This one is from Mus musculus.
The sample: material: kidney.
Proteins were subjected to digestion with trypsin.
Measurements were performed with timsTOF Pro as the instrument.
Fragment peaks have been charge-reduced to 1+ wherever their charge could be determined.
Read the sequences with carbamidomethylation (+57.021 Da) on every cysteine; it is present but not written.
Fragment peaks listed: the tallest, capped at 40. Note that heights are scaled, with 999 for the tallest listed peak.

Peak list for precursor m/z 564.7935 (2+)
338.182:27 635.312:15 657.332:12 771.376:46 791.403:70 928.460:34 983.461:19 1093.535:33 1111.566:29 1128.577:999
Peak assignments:
y5 635.312
y7 +GV 791.403
y8 +H 928.460
b2 +K[Lactyl]H 338.182
b5 +GVY 657.332
b6 +N 771.376
parent 1128.577
Best candidate: K[Lactyl]HGVYNPNK (strong)
Chemical formula: C50H77N15O15; Cleavages seen: 5 of 8; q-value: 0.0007; Taxon: Mus musculus; Neutral mass: 1127.572 Da